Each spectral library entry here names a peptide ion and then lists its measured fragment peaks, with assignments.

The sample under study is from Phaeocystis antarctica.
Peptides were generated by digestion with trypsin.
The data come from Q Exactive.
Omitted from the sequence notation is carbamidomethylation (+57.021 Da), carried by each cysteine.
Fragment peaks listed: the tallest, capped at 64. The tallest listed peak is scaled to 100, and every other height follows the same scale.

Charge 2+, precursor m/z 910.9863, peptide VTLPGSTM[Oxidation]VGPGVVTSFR
-----
mz:129.102 ab:8.4
mz:136.075 ab:9.0
mz:143.118 ab:7.1
mz:147.113 ab:7.8
mz:155.081 ab:10.4 "internal PG"
mz:156.076 ab:17.1
mz:175.119 ab:19.8 "y1"
mz:183.112 ab:19.0 "b2-H2O"
mz:183.149 ab:11.1 "internal LP-CO"
mz:185.092 ab:10.8
mz:201.123 ab:12.2 "b2"
mz:211.144 ab:4.7 "internal LP"
mz:215.102 ab:6.8
mz:235.119 ab:35.3
mz:242.113 ab:29.4 "internal PGS"
mz:249.089 ab:28.4 "internal TM[Oxidation]"
mz:253.129 ab:47.3
mz:260.124 ab:15.4
mz:296.195 ab:16.1 "b3-H2O"
mz:320.127 ab:4.7
mz:325.150 ab:9.0
mz:345.213 ab:12.2
mz:373.208 ab:7.4
mz:409.219 ab:7.9 "y3"
mz:426.196 ab:17.1
mz:449.170 ab:16.2
mz:472.185 ab:7.3
mz:490.196 ab:11.4 "internal PGSTM[Oxidation]"
mz:510.266 ab:19.6 "y4"
mz:525.266 ab:8.2
mz:544.242 ab:4.7
mz:561.269 ab:11.9
mz:562.256 ab:7.9
mz:589.262 ab:14.8 "internal PGSTM[Oxidation]V"
mz:609.334 ab:17.4 "y5"
mz:636.272 ab:4.5
mz:722.381 ab:36.6 "y15-CH4SO 2+"
mz:736.872 ab:7.2
mz:745.370 ab:13.0 "y15-H2O 2+"
mz:754.381 ab:100.0 "y15 2+"
mz:794.372 ab:7.6
mz:810.921 ab:18.7 "y16 2+"
mz:862.478 ab:44.3 "y8"
mz:919.497 ab:96.3 "y9"
mz:966.535 ab:23.1
mz:1018.565 ab:37.1 "y10"
mz:1030.528 ab:15.9
mz:1080.575 ab:25.7
mz:1101.607 ab:11.6 "y11-CH4SO"
mz:1144.584 ab:18.1
mz:1145.570 ab:12.7
mz:1159.583 ab:8.8
mz:1165.609 ab:14.9 "y11"
mz:1193.656 ab:11.9
mz:1194.669 ab:13.2
mz:1202.656 ab:9.4 "y12-CH4SO"
mz:1266.659 ab:7.8 "y12"
mz:1289.685 ab:8.1 "y13-CH4SO"
mz:1346.705 ab:10.4 "y14-CH4SO"
mz:1353.662 ab:7.8
mz:1410.698 ab:10.1 "y14"
mz:1420.718 ab:11.6
mz:1443.761 ab:31.6 "y15-CH4SO"
mz:1507.759 ab:32.9 "y15"
-----
Estimated probability: 0.99

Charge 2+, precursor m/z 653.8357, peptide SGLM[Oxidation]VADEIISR
-----
mz:101.071 ab:24.2
mz:102.055 ab:21.9 "imm(E)"
mz:110.071 ab:28.8
mz:120.081 ab:54.1
mz:127.087 ab:17.7
mz:129.102 ab:100.0
mz:130.086 ab:28.8
mz:131.081 ab:7.4
mz:136.076 ab:57.0
mz:141.066 ab:6.6
mz:141.102 ab:6.4
mz:143.118 ab:32.3
mz:147.113 ab:37.2
mz:155.082 ab:8.6
mz:155.117 ab:7.4
mz:157.097 ab:6.1
mz:158.092 ab:9.6 "y1-NH3"
mz:159.076 ab:7.4
mz:159.091 ab:7.6
mz:167.081 ab:6.4
mz:171.112 ab:30.7
mz:173.092 ab:8.0
mz:173.128 ab:21.3
mz:175.090 ab:19.0
mz:175.119 ab:69.1 "y1"
mz:180.101 ab:9.2
mz:183.112 ab:11.6
mz:183.149 ab:9.6
mz:185.164 ab:10.3
mz:186.088 ab:6.9
mz:187.071 ab:8.3
mz:187.143 ab:21.3
mz:197.127 ab:10.3
mz:199.180 ab:6.3
mz:201.086 ab:8.7
mz:201.123 ab:28.4
mz:212.103 ab:9.3
mz:215.139 ab:19.1
mz:219.115 ab:24.8
mz:226.118 ab:11.8
mz:228.134 ab:7.2
mz:235.073 ab:6.7
mz:240.133 ab:8.9 "b3-H2O"
mz:244.165 ab:27.6
mz:247.110 ab:8.9
mz:254.149 ab:8.0
mz:258.143 ab:49.3 "b3"
mz:261.125 ab:7.8
mz:262.150 ab:10.2 "y2"
mz:311.171 ab:6.2
mz:318.148 ab:9.9 "internal GLM[Oxidation]"
mz:375.237 ab:7.6 "y3"
mz:405.178 ab:26.3 "b4"
mz:488.317 ab:6.9 "y4"
mz:556.505 ab:6.6
mz:612.833 ab:6.9
mz:617.363 ab:24.5 "y5"
mz:732.380 ab:27.5 "y6"
mz:762.404 ab:10.2
mz:803.425 ab:67.3 "y7"
mz:884.469 ab:9.7 "y8-H2O"
mz:902.495 ab:45.6 "y8"
mz:1049.531 ab:8.6 "y9"
mz:1080.523 ab:8.3
-----
Estimated probability: 0.99

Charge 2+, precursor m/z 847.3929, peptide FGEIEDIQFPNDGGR
-----
mz:120.081 ab:77.4 "imm(F)"
mz:129.102 ab:35.8
mz:130.065 ab:11.8
mz:136.075 ab:43.0
mz:147.112 ab:28.6
mz:155.081 ab:49.2
mz:159.091 ab:23.3
mz:169.097 ab:12.1
mz:175.119 ab:47.9 "y1"
mz:185.129 ab:10.9
mz:185.164 ab:12.9
mz:187.071 ab:13.9
mz:197.128 ab:22.8
mz:201.123 ab:23.3
mz:205.097 ab:43.9 "b2"
mz:210.025 ab:12.3
mz:213.159 ab:12.3
mz:215.138 ab:34.9
mz:226.118 ab:72.2
mz:228.134 ab:10.8
mz:229.119 ab:10.4
mz:240.133 ab:24.2
mz:242.149 ab:11.2
mz:243.134 ab:33.5
mz:254.149 ab:12.7
mz:276.134 ab:12.7
mz:283.140 ab:22.4
mz:289.161 ab:54.1 "y3"
mz:297.157 ab:18.5
mz:304.133 ab:47.1
mz:318.147 ab:11.4
mz:330.148 ab:11.2
mz:334.139 ab:66.7 "b3"
mz:345.154 ab:11.0
mz:345.192 ab:13.3
mz:380.191 ab:11.4
mz:447.257 ab:11.6
mz:456.225 ab:23.3
mz:474.234 ab:13.5
mz:615.283 ab:100.0 "y6"
mz:686.377 ab:29.8
mz:717.854 ab:13.4
mz:718.354 ab:23.5
mz:743.410 ab:47.6
mz:760.422 ab:10.7
mz:762.348 ab:55.3 "y7"
mz:826.435 ab:12.3
mz:873.379 ab:26.7 "y8-NH3"
mz:890.422 ab:76.3 "y8"
mz:897.482 ab:22.4
mz:936.443 ab:13.0
mz:961.456 ab:10.9
mz:1003.487 ab:36.2 "y9"
mz:1036.509 ab:10.8
mz:1077.589 ab:12.8
mz:1078.596 ab:12.9
mz:1118.526 ab:34.6 "y10"
mz:1139.512 ab:11.7
mz:1148.623 ab:32.8
mz:1219.663 ab:32.5
mz:1247.555 ab:61.2 "y11"
mz:1257.537 ab:11.9
mz:1290.697 ab:26.6
mz:1309.633 ab:13.0
-----
Estimated probability: 0.99